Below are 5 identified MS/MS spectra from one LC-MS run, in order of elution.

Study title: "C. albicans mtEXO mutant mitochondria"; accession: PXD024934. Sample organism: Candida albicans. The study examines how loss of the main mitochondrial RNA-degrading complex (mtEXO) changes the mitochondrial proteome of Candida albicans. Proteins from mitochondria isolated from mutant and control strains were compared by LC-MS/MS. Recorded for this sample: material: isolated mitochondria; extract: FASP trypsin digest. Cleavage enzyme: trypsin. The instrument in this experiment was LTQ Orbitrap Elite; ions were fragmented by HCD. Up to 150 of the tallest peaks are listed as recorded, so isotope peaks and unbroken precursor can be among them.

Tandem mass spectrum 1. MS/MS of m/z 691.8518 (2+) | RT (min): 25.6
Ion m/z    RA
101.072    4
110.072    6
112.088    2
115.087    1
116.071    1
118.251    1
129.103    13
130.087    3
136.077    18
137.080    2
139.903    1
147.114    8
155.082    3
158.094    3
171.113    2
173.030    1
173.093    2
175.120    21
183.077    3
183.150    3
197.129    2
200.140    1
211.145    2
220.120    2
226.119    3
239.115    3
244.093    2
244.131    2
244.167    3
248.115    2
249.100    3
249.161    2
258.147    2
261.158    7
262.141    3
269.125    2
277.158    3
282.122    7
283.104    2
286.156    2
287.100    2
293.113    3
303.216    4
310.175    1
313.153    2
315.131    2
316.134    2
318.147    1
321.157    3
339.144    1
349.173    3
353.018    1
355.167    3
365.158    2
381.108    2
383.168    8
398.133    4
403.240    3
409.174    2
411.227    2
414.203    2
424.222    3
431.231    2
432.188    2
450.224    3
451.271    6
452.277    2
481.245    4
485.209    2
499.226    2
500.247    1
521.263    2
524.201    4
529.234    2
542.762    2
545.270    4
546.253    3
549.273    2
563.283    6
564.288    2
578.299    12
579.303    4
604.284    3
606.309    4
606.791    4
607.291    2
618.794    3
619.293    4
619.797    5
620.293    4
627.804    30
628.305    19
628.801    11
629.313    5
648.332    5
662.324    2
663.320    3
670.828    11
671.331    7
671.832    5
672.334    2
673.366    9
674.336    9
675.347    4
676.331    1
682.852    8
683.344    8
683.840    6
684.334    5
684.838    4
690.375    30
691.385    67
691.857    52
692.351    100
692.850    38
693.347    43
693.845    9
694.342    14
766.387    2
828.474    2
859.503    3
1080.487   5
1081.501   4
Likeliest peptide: KEEDQLSIDRK + a sodium ion in place of a proton (+21.982 Da) (site open) (90%)
Identified fragments: [(101.072, "immonium Q"), (112.088, "immonium R-NH3"), (129.103, "y1-H2O+"), (130.087, "y1-NH3+"), (147.114, "y1+"), (258.147, "b2+"), (303.216, "y2+"), (409.174, "b3+"), (524.201, "b4+"), (563.283, "y9++"), (618.794, "b10++"), (619.293, "y10-NH3++"), (619.797, "y10-NH3++ isotope"), (620.293, "y10-NH3++ 2nd isotope"), (627.804, "y10++"), (628.305, "y10++ isotope"), (628.801, "y10++ 2nd isotope"), (682.852, "precursor-H2O++"), (683.344, "precursor-NH3++"), (683.840, "precursor-NH3++ isotope"), (691.857, "precursor++"), (859.503, "y7+"), (1080.487, "b9+")]

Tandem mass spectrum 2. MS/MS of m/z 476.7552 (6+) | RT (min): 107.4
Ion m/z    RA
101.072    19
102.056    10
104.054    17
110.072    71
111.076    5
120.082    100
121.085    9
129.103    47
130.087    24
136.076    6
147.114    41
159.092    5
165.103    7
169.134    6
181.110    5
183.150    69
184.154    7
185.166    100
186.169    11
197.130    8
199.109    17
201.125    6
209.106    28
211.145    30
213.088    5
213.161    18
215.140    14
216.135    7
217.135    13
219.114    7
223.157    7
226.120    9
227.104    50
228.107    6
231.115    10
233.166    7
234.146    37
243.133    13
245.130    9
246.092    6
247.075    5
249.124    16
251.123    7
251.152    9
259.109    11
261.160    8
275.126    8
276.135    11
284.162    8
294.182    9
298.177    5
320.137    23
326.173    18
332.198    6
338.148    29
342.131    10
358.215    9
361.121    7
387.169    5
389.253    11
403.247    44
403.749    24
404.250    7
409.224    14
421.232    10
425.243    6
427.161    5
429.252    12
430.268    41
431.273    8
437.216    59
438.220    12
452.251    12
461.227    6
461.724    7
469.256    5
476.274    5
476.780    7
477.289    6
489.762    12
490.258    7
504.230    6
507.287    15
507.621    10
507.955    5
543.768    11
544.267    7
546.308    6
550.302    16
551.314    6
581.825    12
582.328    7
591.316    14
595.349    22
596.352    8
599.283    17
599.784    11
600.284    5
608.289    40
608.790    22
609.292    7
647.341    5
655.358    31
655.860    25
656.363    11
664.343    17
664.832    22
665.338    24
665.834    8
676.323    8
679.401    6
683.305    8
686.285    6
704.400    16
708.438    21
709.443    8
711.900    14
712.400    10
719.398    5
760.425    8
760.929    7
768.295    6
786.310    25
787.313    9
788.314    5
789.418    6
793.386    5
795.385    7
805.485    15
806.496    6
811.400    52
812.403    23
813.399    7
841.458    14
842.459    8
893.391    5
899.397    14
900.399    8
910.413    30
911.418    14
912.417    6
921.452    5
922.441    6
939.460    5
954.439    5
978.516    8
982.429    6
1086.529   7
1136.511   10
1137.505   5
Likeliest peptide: HAEVINMDPEVVPLFAIHHISDNKK isolated at M+2 (99%)
PTMs: none; Elemental formula: C128H201N35O37S; Share of listed intensity explained: 43%; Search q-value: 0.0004
Identified fragments: [(102.056, "immonium E"), (104.054, "immonium M"), (110.072, "immonium H"), (111.076, "immonium H isotope"), (120.082, "immonium F"), (121.085, "immonium F isotope"), (129.103, "y1-H2O+"), (130.087, "y1-NH3+"), (147.114, "y1+"), (181.110, "a2+"), (209.106, "b2+"), (219.114, "b4++"), (320.137, "b3-H2O+"), (326.173, "int. PEV"), (332.198, "int. LFA"), (338.148, "b3+"), (342.131, "int. DPE"), (358.215, "int. PLF"), (361.121, "int. NMD"), (389.253, "y3+"), (409.224, "a4+"), (421.232, "y7++"), (425.243, "int. PEVV"), (429.252, "int. PLFA"), (437.216, "b4+"), (438.220, "b4+ isotope"), (469.256, "int. FAIH"), (489.762, "y8++"), (507.287, "y13+++"), (507.621, "y13+++ isotope"), (507.955, "y13+++ 2nd isotope"), (546.308, "y9++"), (550.302, "b5+"), (581.825, "y10++"), (582.328, "y10++ isotope"), (591.316, "y5+"), (655.358, "y11++"), (655.860, "y11++ isotope"), (656.363, "y11++ 2nd isotope"), (664.343, "b6+"), (679.401, "int. PLFAIH"), (704.400, "y6+"), (711.900, "y12++"), (712.400, "y12++ isotope"), (760.425, "y13++"), (760.929, "y13++ isotope"), (795.385, "b7+"), (841.458, "y7+"), (842.459, "y7+ isotope"), (893.391, "b8-NH3+"), (910.413, "b8+"), (911.418, "b8+ isotope"), (912.417, "b8+ 2nd isotope"), (978.516, "y8+"), (1136.511, "b10+"), (1137.505, "b10+ isotope")]

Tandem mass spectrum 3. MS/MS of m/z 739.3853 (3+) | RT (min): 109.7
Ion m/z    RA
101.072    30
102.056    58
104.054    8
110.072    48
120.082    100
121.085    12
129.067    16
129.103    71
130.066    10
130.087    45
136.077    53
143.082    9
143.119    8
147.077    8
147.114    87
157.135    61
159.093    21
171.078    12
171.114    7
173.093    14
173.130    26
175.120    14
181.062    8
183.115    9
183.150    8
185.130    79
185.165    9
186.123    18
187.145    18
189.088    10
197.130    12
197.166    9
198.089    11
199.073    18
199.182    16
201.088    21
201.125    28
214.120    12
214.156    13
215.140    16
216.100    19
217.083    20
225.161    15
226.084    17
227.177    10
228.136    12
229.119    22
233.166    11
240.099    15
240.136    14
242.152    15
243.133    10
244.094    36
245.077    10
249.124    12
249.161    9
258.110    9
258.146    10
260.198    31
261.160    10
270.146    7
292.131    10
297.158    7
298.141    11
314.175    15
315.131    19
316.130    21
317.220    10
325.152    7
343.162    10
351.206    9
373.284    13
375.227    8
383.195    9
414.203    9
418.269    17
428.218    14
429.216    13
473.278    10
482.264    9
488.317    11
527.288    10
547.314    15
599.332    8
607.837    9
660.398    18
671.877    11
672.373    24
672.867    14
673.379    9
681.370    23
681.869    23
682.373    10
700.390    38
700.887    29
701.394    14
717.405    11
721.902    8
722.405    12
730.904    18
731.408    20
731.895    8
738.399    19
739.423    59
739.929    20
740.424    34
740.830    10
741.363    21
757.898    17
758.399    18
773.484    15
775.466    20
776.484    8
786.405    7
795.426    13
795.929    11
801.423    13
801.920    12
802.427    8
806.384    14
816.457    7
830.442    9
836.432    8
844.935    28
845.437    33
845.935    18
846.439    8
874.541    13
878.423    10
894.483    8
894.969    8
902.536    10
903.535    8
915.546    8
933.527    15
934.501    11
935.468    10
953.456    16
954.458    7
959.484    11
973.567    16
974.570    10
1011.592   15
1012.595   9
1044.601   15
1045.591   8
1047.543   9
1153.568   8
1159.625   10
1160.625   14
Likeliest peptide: LAENVSSN[Deamidated]GPSFHVSSIDLLK isolated at M+1 (90%)
PTMs: deamidation on N8; Elemental formula: C97H155N25O34; Share of listed intensity explained: 41%
Identified fragments: [(102.056, "immonium E"), (110.072, "immonium H"), (120.082, "immonium F"), (121.085, "immonium F isotope"), (129.103, "y1-H2O+"), (130.087, "y1-NH3+"), (147.114, "y1+"), (157.135, "a2+"), (185.130, "b2+"), (187.145, "y3++"), (260.198, "y2+"), (314.175, "b3+"), (315.131, "int. AEN"), (325.152, "int. ENV-H2O"), (343.162, "int. ENV"), (373.284, "y3+"), (414.203, "int. AENV"), (428.218, "b4+"), (488.317, "y4+"), (527.288, "b5+"), (671.877, "y12++"), (672.373, "y12++ isotope"), (700.390, "y13++"), (700.887, "y13++ isotope"), (701.394, "y13++ 2nd isotope"), (757.898, "y14++"), (758.399, "y14++ isotope"), (775.466, "y7+"), (801.423, "y15++"), (801.920, "y15++ isotope"), (802.427, "y15++ 2nd isotope"), (836.432, "y16-NH3++"), (844.935, "y16++"), (845.437, "y16++ isotope"), (845.935, "y16++ 2nd isotope"), (846.439, "y16++ 3rd isotope"), (874.541, "y8+"), (1011.592, "y9+"), (1012.595, "y9+ isotope")]

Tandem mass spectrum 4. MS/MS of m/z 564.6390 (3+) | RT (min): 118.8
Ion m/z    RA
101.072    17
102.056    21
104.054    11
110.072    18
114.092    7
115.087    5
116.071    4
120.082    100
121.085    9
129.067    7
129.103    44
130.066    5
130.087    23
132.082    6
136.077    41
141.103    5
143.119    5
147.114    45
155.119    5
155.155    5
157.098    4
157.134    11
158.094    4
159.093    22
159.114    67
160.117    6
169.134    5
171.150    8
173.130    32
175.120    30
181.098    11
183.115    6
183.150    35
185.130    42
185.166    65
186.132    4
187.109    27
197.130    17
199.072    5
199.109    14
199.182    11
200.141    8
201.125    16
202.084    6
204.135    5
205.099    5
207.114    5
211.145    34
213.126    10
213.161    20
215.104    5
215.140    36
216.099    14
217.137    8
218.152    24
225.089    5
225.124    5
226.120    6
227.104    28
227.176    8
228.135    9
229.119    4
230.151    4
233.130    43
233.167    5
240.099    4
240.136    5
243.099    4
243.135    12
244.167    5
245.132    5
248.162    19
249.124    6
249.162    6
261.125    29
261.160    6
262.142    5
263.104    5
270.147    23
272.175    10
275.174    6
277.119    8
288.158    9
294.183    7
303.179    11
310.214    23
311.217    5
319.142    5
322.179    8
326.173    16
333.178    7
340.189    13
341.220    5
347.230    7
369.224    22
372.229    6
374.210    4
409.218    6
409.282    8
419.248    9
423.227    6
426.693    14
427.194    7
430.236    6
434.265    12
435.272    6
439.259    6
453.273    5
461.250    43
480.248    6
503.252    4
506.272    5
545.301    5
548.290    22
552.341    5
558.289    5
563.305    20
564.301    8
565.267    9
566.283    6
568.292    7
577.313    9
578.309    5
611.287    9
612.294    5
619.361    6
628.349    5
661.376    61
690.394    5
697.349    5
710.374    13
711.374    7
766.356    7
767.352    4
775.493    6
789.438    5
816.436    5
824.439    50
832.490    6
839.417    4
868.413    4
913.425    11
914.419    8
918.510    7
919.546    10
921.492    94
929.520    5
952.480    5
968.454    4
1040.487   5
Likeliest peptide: ELPLVVSNEFESVTK isolated at M+1 (98%)
PTMs: none; Elemental formula: C76H123N17O26; Share of listed intensity explained: 21%; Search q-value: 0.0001
Identified fragments: [(102.056, "a1+"), (116.071, "y2-NH3++"), (120.082, "immonium F"), (121.085, "immonium F isotope"), (129.103, "y1-H2O+"), (130.087, "y1-NH3+"), (147.114, "y1+"), (215.140, "a2+"), (225.124, "b2-H2O+"), (230.151, "y2-H2O+"), (243.135, "b2+"), (248.162, "y2+"), (322.179, "b3-H2O+"), (340.189, "b3+"), (347.230, "y3+"), (434.265, "y4+"), (435.272, "y4+ isotope"), (453.273, "b4+"), (545.301, "y5-H2O+"), (552.341, "b5+"), (564.301, "precursor+++"), (710.374, "y6+"), (711.374, "y6+ isotope"), (839.417, "y7+"), (1040.487, "y9+")]

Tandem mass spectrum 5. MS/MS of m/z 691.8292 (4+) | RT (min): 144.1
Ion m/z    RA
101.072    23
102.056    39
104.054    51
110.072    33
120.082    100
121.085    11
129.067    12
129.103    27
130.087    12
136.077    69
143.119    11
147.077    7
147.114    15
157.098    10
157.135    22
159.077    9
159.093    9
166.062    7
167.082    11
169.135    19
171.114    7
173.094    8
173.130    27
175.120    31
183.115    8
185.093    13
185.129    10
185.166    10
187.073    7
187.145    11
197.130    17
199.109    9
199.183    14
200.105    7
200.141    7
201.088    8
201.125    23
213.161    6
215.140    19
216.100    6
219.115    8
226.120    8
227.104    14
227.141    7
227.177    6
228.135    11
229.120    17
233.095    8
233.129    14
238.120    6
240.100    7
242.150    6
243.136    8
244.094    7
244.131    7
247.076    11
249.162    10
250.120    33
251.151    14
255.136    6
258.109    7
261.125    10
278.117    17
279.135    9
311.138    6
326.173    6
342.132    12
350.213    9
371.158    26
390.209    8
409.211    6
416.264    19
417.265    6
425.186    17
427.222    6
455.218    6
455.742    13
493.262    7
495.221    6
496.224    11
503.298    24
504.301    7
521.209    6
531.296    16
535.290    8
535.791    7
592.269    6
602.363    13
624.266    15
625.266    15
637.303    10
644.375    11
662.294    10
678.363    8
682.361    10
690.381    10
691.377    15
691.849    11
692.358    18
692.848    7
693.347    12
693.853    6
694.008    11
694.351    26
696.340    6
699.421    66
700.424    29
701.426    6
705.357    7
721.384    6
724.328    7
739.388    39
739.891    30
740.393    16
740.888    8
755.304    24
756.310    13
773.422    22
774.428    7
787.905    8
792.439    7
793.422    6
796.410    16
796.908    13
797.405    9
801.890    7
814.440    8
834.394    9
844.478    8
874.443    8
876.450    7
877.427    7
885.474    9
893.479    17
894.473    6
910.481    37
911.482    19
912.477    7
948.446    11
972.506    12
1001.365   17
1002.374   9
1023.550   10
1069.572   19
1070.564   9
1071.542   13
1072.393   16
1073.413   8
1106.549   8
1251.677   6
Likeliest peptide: IHEDEMMDAVNPEDLLHEIDLQR isolated at M+2 (99%)
PTMs: none; Elemental formula: C116H184N32O42S2; Share of listed intensity explained: 31%; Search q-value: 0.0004
Identified fragments: [(101.072, "immonium Q"), (102.056, "immonium E"), (104.054, "immonium M"), (110.072, "immonium H"), (175.120, "y1+"), (251.151, "b2+"), (342.132, "int. PED"), (416.264, "y3+"), (417.265, "y3+ isotope"), (455.218, "int. PEDL"), (455.742, "y7++"), (493.262, "y12+++"), (495.221, "b4+"), (531.296, "y4+"), (624.266, "b5+"), (625.266, "b5+ isotope"), (644.375, "y5+"), (705.357, "int. PEDLLH"), (739.388, "y12++"), (739.891, "y12++ isotope"), (740.393, "y12++ 2nd isotope"), (740.888, "y12++ 3rd isotope"), (755.304, "b6+"), (756.310, "b6+ isotope"), (773.422, "y6+"), (774.428, "y6+ isotope"), (787.905, "y13-NH3++"), (796.410, "y13++"), (796.908, "y13++ isotope"), (797.405, "y13++ 2nd isotope"), (910.481, "y7+"), (911.482, "y7+ isotope"), (912.477, "y7+ 2nd isotope"), (1001.365, "b8+"), (1002.374, "b8+ isotope"), (1023.550, "y8+"), (1251.677, "y10+")]